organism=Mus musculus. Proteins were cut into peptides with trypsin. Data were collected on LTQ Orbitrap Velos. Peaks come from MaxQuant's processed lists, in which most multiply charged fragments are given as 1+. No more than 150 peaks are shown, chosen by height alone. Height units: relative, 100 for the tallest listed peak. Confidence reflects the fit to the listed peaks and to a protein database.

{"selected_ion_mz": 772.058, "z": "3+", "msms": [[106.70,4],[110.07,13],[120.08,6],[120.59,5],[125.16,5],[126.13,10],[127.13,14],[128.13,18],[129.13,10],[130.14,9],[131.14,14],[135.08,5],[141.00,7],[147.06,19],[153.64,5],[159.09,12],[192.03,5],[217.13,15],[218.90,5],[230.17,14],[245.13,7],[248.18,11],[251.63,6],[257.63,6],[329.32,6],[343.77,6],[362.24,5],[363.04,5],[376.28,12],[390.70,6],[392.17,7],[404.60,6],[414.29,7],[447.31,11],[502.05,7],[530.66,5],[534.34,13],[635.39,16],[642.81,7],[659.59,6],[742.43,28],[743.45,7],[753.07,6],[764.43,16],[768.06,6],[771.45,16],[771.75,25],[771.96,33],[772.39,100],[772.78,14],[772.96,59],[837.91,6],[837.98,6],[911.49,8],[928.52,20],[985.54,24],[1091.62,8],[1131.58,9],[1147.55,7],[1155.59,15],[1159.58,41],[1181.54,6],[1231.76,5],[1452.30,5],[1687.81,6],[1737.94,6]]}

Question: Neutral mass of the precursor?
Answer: Subtract 1.00728 from the m/z and multiply the result by 3: 2313.152 Da.

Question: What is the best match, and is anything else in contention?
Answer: [TMT6plex]-ALAQEWGC[Propionamide]PFM[Oxidation]ETSAK[TMT6plex], probability 99%

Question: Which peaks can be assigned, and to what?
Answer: imm F at 120.08; reporter at 126.13; reporter at 127.13; reporter at 128.13; reporter at 129.13; reporter at 130.14; reporter at 131.14; imm W at 159.09; internal PF-CO at 217.13; whole tag at 230.17; internal PF at 245.13; y1 at 376.28; internal PFM[Oxidation] at 392.17; b2 at 414.29; y2 at 447.31; y3 at 534.34; y4 at 635.39; b5 at 742.43; y5 at 764.43; b6-NH3 at 911.49; b6 at 928.52; b7 at 985.54; a8 at 1131.58; y8 at 1155.59; b8 at 1159.58

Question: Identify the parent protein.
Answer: Ras-related protein Rap-2c (Rap2c, Q8BU31), residues 133 to 148.

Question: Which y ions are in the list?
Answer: y1, y2, y3, y4, y5 and y8.

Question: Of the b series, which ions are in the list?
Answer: b2, b5, b6, b7 and b8.